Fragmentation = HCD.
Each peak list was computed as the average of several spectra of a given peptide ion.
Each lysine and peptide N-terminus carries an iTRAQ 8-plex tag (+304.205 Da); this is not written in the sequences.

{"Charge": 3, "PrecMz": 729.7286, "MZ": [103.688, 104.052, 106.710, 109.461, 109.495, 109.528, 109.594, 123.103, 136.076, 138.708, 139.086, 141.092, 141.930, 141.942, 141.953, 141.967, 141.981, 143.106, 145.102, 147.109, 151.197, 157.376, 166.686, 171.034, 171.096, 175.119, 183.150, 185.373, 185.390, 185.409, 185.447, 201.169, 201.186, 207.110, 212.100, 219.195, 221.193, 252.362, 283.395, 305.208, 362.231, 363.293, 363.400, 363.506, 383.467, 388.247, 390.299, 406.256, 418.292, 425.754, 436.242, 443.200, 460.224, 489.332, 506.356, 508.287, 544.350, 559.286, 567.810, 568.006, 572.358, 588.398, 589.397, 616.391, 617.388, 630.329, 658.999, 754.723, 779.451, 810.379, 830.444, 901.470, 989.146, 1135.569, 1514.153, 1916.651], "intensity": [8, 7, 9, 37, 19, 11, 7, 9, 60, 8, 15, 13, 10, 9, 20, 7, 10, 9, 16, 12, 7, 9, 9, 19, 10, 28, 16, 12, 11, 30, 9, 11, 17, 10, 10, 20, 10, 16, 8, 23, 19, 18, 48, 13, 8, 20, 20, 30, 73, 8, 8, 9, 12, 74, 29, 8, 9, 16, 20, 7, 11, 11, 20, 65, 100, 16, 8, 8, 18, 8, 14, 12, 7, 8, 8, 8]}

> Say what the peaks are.
136.076 (immonium Y), 175.119 (y1+), 305.208 (tag ion), 406.256 (b1+), 443.200 (y4-NH3+), 460.224 (y4+), 559.286 (y5+), 588.398 (a3+), 616.391 (b3+), 630.329 (y6+), 779.451 (b4+), 830.444 (y8+), 901.470 (y9+), 1135.569 (y11+)

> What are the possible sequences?
TPIYATTSFATVAVGNNR [high]

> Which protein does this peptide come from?
Photosynthetic NDH subunit of lumenal location 1, chloroplastic (PNSL1, O80634), residues 189 to 206.

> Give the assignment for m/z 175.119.
You are looking at y1+ at m/z 175.119, which corresponds to the last residue (R), charge 1+.

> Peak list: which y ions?
y1, y4, y5, y6, y8, y9 and y11.

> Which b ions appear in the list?
b1, b3 and b4.